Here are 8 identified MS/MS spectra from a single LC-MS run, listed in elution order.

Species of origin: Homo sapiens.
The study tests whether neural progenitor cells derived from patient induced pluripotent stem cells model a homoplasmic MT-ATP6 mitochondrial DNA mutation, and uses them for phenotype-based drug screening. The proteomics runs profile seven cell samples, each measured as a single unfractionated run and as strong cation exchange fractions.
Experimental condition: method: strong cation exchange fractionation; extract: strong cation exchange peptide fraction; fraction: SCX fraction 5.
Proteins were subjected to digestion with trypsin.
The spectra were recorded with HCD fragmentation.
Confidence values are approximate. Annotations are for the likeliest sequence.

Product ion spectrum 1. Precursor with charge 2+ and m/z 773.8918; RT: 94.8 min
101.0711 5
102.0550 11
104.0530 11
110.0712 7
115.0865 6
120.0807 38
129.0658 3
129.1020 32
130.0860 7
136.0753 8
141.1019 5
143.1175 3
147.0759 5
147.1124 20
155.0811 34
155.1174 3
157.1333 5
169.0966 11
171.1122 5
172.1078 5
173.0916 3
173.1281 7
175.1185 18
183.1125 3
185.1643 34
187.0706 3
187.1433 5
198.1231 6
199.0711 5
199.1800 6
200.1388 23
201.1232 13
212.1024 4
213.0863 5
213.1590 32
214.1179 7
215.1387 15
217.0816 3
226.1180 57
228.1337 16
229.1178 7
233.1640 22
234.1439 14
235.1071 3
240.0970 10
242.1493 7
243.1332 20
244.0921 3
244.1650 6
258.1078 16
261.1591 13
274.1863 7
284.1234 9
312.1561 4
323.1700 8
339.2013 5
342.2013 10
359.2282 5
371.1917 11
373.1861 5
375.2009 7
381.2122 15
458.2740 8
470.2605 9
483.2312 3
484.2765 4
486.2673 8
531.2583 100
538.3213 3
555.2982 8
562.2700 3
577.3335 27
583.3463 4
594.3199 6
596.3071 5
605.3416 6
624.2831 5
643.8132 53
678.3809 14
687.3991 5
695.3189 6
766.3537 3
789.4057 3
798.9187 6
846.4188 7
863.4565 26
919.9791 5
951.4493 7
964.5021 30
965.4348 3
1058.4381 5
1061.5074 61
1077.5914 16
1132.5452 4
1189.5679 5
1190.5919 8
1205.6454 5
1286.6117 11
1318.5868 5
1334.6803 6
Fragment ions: 104.0530 [Imm-M]; 120.0807 [Imm-F]; 129.1020 [y1-H2O]; 130.0860 [y1-NH3]; 147.1124 [y1]; 214.1179 [internal AAA]; 226.1180 [internal PGA]; 233.1640 [a2]; 261.1591 [b2]; 323.1700 [internal PGAP]; 373.1861 [internal FPGA]; 458.2740 [a5]; 486.2673 [b5]; 531.2583 [y11++]; 624.2831 [y6]; 643.8132 [y14++]; 695.3189 [y7]; 766.3537 [y8]; 1061.5074 [y11]; 1132.5452 [y12]; 1189.5679 [y13]; 1286.6117 [y14]
Peptide: LFPGAPPTAAAGSMMK (almost certain)
Matched intensity: 41%
From protein: Transcription factor JunD (JUND, P17535)
Organism: Homo sapiens

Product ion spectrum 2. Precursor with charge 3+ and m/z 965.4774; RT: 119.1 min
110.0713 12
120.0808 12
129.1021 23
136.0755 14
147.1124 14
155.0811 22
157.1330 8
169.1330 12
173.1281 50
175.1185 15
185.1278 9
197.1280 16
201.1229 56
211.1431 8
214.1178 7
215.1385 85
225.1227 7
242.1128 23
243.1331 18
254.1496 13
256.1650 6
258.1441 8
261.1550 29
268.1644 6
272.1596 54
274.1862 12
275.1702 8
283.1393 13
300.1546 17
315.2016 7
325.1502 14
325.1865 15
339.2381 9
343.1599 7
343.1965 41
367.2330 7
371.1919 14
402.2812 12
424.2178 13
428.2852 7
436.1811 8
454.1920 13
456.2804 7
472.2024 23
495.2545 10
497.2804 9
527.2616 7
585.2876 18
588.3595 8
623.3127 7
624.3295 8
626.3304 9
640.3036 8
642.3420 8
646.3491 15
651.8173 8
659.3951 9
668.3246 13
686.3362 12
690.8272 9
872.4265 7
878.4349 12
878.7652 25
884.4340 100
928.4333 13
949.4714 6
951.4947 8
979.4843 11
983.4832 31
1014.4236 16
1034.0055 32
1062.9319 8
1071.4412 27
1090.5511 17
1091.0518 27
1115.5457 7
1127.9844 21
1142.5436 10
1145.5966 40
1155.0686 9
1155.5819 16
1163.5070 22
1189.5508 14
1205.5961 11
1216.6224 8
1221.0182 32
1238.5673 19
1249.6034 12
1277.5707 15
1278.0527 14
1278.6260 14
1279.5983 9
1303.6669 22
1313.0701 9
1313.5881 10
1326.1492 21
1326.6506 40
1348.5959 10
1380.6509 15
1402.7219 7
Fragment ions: 110.0713 [Imm-H]; 129.1021 [y1-H2O]; 136.0755 [Imm-Y]; 147.1124 [y1]; 215.1385 [a2]; 225.1227 [b2-H2O]; 242.1128 [internal PGS]; 243.1331 [b2]; 254.1496 [internal LTG-H2O]; 261.1550 [y2]; 268.1644 [internal LPG]; 272.1596 [internal LTG]; 343.1599 [internal PGST]; 371.1919 [internal LEQ]; 424.2178 [y3]; 472.2024 [internal PGSTE]; 495.2545 [y4]; 585.2876 [b6]; 623.3127 [y5]; 640.3036 [y10++]; 690.8272 [y11++]; 884.4340 [y24+++]; 979.4843 [y8]; 983.4832 [y17++]; 1034.0055 [y18++]; 1090.5511 [y19++]; 1091.0518 [y19++ M+1]; 1142.5436 [y9]; 1155.0686 [y20++]; 1205.5961 [y21++]; 1279.5983 [y10]; 1326.1492 [y24++]; 1326.6506 [y24++ M+1]; 1380.6509 [y11]
Peptide: ELPGSTELTGSTNLITHYNLEQAYNK as its M+1 isotope (highly likely)
Matched intensity: 44%
From protein: Mediator of RNA polymerase II transcription subunit 19 (MED19, A0JLT2)
Organism: Homo sapiens

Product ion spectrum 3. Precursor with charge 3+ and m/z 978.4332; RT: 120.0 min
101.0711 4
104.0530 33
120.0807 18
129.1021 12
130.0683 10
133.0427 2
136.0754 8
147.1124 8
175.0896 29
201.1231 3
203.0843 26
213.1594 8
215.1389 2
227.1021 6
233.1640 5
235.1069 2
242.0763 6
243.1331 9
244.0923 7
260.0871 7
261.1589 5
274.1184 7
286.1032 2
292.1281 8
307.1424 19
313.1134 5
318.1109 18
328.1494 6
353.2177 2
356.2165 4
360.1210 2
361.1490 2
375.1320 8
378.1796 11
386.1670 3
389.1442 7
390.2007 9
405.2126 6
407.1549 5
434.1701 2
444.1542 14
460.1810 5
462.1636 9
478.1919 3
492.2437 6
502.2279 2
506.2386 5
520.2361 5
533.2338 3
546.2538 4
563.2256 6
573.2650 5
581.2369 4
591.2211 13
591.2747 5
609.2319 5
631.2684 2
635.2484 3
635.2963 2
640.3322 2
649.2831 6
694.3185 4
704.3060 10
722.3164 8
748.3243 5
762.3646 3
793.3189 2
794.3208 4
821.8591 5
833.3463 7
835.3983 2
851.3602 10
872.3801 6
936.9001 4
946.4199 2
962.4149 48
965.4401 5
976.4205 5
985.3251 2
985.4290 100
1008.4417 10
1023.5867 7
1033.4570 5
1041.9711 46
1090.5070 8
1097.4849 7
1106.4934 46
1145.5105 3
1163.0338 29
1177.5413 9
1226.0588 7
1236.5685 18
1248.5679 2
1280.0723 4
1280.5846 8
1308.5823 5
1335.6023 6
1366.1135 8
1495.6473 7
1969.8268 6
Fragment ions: 101.0711 [Imm-Q]; 104.0530 [Imm-M]; 120.0807 [Imm-F]; 129.1021 [y1-H2O]; 133.0427 [Imm-C(cam)]; 147.1124 [y1]; 175.0896 [a2]; 203.0843 [b2]; 215.1389 [internal LE-CO]; 227.1021 [internal PE]; 233.1640 [internal FL-CO]; 235.1069 [internal SF]; 242.0763 [internal DGS-H2O]; 243.1331 [internal LE]; 244.0923 [internal ADG]; 260.0871 [internal DGS]; 261.1589 [internal FL]; 274.1184 [internal GSF-H2O]; 292.1281 [internal GSF]; 307.1424 [y2]; 318.1109 [b3]; 328.1494 [internal PET]; 356.2165 [internal LEL]; 361.1490 [y3-NH3]; 375.1320 [b4]; 378.1796 [y3]; 390.2007 [internal FLE]; 405.2126 [internal GSFL]; 407.1549 [internal DGSF]; 434.1701 [a5]; 444.1542 [b5-H2O]; 462.1636 [b5]; 506.2386 [y4]; 581.2369 [a6]; 591.2211 [b6-H2O]; 609.2319 [b6]; 635.2484 [internal PETFC[Carbamidomethyl]]; 694.3185 [a7]; 704.3060 [b7-H2O]; 722.3164 [b7]; 748.3243 [y13++]; 794.3208 [y6]; 821.8591 [y14++]; 833.3463 [b8-H2O]; 851.3602 [b8]; 872.3801 [y15++]; 936.9001 [y16++]; 962.4149 [y8]; 976.4205 [y17-H2O++]; 985.4290 [y17++]; 1033.4570 [y18-NH3++]; 1041.9711 [y18++]; 1090.5070 [y9]; 1097.4849 [y19-H2O++]; 1106.4934 [y19++]; 1163.0338 [y20++]; 1177.5413 [y10]; 1236.5685 [y21++]; 1248.5679 [y11]; 1280.0723 [y22++]; 1280.5846 [y22++ M+1]; 1335.6023 [y12]; 1366.1135 [y24++]; 1495.6473 [y13]
Peptide: MADGSFLELPETFC[Carbamidomethyl]SASKPAC[Carbamidomethyl]QQAC[Carbamidomethyl]K (almost certain)
Matched intensity: 82%
From protein: ADAMTS-like protein 1 (ADAMTSL1, Q8N6G6)
Organism: Homo sapiens

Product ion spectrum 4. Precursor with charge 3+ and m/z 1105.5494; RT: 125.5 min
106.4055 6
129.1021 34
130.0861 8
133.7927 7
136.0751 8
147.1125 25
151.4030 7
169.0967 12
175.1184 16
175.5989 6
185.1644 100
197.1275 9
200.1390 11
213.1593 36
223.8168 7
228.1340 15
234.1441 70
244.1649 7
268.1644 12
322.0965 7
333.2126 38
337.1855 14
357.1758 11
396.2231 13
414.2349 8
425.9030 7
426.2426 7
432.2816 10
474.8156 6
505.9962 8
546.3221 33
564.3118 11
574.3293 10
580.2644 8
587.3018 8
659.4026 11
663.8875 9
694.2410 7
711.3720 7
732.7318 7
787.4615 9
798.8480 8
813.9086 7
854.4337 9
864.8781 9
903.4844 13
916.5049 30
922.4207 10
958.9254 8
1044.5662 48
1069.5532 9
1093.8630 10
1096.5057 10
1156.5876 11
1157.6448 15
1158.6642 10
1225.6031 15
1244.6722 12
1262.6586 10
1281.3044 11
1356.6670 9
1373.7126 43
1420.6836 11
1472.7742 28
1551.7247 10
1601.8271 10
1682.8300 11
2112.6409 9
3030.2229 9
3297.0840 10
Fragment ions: 129.1021 [y1-H2O]; 130.0861 [y1-NH3]; 147.1125 [y1]; 185.1644 [a2]; 200.1390 [internal VQ-CO]; 213.1593 [b2]; 228.1340 [internal VQ]; 234.1441 [y2]; 333.2126 [y3]; 357.1758 [internal QVE]; 414.2349 [internal SVQV]; 432.2816 [y4]; 546.3221 [y5]; 659.4026 [y6]; 787.4615 [y7]; 798.8480 [b16-H2O++]; 916.5049 [y8]; 1044.5662 [y9]; 1157.6448 [y10]; 1244.6722 [y11]; 1373.7126 [y12]; 1420.6836 [y26++]; 1472.7742 [y13]
Peptide: LVSSSNAMENASHQASVQVESLQEQLNVVSK as its M+1 isotope (highly likely)
Matched intensity: 59%
From protein: Thyroid receptor-interacting protein 11 (TRIP11, Q15643)
Organism: Homo sapiens

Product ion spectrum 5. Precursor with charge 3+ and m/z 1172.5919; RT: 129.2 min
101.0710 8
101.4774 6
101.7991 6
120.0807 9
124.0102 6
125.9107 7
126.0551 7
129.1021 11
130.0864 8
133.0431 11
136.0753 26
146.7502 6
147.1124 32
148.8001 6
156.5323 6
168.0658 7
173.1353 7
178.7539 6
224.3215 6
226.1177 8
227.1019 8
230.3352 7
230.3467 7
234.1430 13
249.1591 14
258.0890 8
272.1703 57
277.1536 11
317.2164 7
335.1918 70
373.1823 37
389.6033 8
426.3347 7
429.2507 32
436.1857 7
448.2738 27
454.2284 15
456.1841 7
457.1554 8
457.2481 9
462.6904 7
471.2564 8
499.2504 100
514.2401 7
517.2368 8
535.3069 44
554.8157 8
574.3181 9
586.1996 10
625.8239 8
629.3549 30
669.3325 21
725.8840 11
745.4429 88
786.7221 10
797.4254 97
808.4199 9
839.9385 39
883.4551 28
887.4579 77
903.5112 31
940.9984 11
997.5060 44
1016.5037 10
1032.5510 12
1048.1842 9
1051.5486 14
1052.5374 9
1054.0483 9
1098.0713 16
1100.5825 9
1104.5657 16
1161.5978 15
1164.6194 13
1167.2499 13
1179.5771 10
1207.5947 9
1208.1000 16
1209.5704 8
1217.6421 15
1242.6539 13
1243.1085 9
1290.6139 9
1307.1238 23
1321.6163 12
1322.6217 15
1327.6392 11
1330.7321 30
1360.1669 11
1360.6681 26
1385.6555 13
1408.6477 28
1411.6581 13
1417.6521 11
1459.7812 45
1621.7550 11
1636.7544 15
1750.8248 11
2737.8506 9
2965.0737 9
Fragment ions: 101.0710 [Imm-Q]; 129.1021 [y1-H2O]; 130.0864 [y1-NH3]; 133.0431 [Imm-C(cam)]; 147.1124 [y1]; 234.1430 [y2]; 335.1918 [y3]; 373.1823 [b3]; 448.2738 [y4]; 454.2284 [internal PQLD]; 535.3069 [y5]; 625.8239 [b11++]; 669.3325 [b6]; 725.8840 [b13++]; 745.4429 [y7]; 797.4254 [b7]; 839.9385 [b15++]; 883.4551 [b16++]; 903.5112 [y9]; 997.5060 [b18++]; 1032.5510 [y10]; 1054.0483 [b19++]; 1161.5978 [y11]; 1321.6163 [y12]; 1322.6217 [y12 M+1]; 1385.6555 [b25++]; 1408.6477 [y13]; 1636.7544 [y15]
Peptide: SREPQAKPQLDLSIDSLDLSC[Carbamidomethyl]EEGTPLSITSK as its M+1 isotope (highly likely)
Matched intensity: 43%
From protein: Nuclear mitotic apparatus protein 1 (NUMA1, Q14980)
Organism: Homo sapiens

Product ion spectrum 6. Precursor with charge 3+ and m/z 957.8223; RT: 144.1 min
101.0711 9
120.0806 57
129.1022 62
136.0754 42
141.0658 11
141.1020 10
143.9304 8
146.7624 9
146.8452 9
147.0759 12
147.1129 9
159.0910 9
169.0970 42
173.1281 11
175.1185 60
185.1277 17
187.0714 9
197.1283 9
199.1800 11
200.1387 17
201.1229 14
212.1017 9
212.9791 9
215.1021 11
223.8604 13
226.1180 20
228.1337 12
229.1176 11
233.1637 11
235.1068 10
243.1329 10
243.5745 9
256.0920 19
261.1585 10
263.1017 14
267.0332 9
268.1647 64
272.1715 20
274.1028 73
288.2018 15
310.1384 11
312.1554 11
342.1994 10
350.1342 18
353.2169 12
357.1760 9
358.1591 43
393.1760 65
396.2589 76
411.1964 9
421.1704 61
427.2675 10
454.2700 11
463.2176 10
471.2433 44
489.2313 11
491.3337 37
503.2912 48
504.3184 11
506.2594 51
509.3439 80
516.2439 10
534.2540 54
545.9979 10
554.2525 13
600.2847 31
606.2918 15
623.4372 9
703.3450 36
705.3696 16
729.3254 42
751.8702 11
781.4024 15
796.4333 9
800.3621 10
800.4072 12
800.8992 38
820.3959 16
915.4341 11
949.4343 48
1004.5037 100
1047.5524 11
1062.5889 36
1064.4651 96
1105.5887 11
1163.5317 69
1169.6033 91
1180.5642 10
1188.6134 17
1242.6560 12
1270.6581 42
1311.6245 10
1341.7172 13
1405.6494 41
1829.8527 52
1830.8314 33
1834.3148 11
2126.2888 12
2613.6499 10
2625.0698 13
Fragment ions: 101.0711 [Imm-Q]; 120.0806 [Imm-F]; 141.0658 [b2-H2O]; 175.1185 [y1]; 256.0920 [b3-H2O]; 268.1647 [internal PAV]; 274.1028 [b3]; 288.2018 [y2]; 342.1994 [internal ELV]; 350.1342 [internal SDF]; 393.1760 [a4]; 396.2589 [internal PAVK]; 421.1704 [b4]; 463.2176 [internal SDFL]; 503.2912 [y4]; 506.2594 [a5]; 509.3439 [internal PAVKI]; 516.2439 [b5-H2O]; 534.2540 [b5]; 554.2525 [internal PQQAE]; 705.3696 [y6]; 820.3959 [y7]; 915.4341 [y16++]; 949.4343 [y8]; 1064.4651 [y9]; 1163.5317 [y10]; 1169.6033 [y21++]; 1405.6494 [y12]; 1829.8527 [y16]
Peptide: ASDFLPAVKIPQQAELVDEDAMSQIR (almost certain)
Matched intensity: 49%
From protein: Katanin p80 WD40 repeat-containing subunit B1 (KATNB1, Q9BVA0)
Organism: Homo sapiens

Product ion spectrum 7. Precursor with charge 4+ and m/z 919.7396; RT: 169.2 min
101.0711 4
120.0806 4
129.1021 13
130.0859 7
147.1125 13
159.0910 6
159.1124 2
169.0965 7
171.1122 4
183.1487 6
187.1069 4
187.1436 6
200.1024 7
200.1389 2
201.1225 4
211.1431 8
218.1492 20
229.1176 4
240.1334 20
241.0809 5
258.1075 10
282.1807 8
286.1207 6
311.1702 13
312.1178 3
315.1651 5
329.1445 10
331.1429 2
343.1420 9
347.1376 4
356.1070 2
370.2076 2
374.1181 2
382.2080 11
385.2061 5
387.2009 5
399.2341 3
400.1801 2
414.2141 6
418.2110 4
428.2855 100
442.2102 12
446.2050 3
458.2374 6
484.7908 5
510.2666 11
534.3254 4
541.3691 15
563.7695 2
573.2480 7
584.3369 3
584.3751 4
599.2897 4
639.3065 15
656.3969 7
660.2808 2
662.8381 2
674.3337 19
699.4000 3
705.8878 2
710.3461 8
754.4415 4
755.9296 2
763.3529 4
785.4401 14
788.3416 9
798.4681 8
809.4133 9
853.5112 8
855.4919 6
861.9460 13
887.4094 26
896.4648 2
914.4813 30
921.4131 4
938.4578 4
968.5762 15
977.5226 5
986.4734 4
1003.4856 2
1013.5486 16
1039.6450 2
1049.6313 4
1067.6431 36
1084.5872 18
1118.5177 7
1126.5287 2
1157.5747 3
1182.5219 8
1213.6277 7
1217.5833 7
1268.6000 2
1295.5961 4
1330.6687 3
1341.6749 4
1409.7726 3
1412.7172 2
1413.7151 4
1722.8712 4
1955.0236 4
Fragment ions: 101.0711 [Imm-Q]; 129.1021 [y1-H2O]; 130.0859 [y1-NH3]; 147.1125 [y1]; 169.0965 [internal PA]; 171.1122 [internal GL]; 183.1487 [internal IP-CO]; 187.1436 [a2]; 200.1024 [internal AQ]; 200.1389 [y2-H2O]; 201.1225 [y2-NH3]; 211.1431 [internal IP]; 218.1492 [y2]; 229.1176 [internal VE]; 240.1334 [internal PAA]; 258.1075 [internal QE]; 282.1807 [internal PIA]; 286.1207 [internal PMG]; 311.1702 [internal PAAA]; 315.1651 [internal SGAV]; 329.1445 [internal AQE]; 343.1420 [internal PMGG]; 347.1376 [internal MSGA]; 356.1070 [internal EED-H2O]; 374.1181 [internal EED]; 382.2080 [internal PAAAA]; 385.2061 [internal DVGL]; 400.1801 [internal QDVG]; 428.2855 [y4]; 442.2102 [internal PMGGV]; 484.7908 [b9++]; 510.2666 [internal PAAAAQ]; 534.3254 [b10++]; 541.3691 [y5]; 573.2480 [internal PMGGVM]; 584.3751 [b5]; 656.3969 [y6]; 662.8381 [y12-NH3++]; 699.4000 [b6]; 785.4401 [y7]; 798.4681 [b7]; 855.4919 [b8]; 861.9460 [y17++]; 896.4648 [y8-H2O]; 914.4813 [y8]; 968.5762 [b9]; 977.5226 [b20++]; 1013.5486 [y9]; 1039.6450 [a10]; 1049.6313 [b10-H2O]; 1067.6431 [b10]; 1084.5872 [y10]; 1213.6277 [y11]; 1341.6749 [y12]; 1409.7726 [b14]; 1412.7172 [y13]; 1722.8712 [y17]
Peptide: TLKIQDVGLVPMGGVMSGAVPAAAAQEAVEEDIPIAK (almost certain)
Matched intensity: 71%
From protein: Large ribosomal subunit protein bL12m (MRPL12, P52815)
Organism: Homo sapiens

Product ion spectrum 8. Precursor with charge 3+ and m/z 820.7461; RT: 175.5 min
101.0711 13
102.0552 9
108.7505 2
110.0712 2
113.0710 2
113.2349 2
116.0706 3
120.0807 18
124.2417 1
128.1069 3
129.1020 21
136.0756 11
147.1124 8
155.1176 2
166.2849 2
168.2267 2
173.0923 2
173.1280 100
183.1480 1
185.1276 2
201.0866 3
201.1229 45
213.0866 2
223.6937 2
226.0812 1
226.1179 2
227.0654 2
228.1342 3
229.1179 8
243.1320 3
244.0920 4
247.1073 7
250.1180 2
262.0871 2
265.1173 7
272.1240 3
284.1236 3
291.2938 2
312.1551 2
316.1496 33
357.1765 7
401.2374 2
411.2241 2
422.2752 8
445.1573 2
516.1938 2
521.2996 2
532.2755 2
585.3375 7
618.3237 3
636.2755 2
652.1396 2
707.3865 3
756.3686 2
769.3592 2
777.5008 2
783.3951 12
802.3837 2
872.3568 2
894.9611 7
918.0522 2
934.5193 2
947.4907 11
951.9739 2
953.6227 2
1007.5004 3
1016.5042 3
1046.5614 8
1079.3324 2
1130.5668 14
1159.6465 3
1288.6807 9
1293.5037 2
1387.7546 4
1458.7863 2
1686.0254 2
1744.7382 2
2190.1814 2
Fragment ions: 101.0711 [Imm-Q]; 102.0552 [Imm-E]; 120.0807 [Imm-F]; 129.1020 [y1-H2O]; 136.0756 [Imm-Y]; 147.1124 [y1]; 173.0923 [internal AE-CO]; 173.1280 [a2]; 201.0866 [internal AE]; 201.1229 [b2]; 228.1342 [internal VQ]; 229.1179 [internal DL]; 243.1320 [internal LQ[Deamidated]]; 316.1496 [b3]; 411.2241 [b4-H2O]; 422.2752 [y3]; 445.1573 [internal Q[Deamidated]DAE]; 585.3375 [y4]; 947.4907 [y7]; 951.9739 [y16++]; 1007.5004 [y17-H2O++]; 1016.5042 [y17++]; 1046.5614 [y8]; 1159.6465 [y9]; 1288.6807 [y10]; 1387.7546 [y11]; 1458.7863 [y12]
Peptide: TVDLQ[Deamidated]DAEEAVELVQYAYFKK (highly likely); or TVDLQDAEEAVELVQYAYFKK as its M+1 isotope (less likely)
Matched intensity: 70%
From protein: DNA replication licensing factor MCM3 (MCM3, P25205)
Organism: Homo sapiens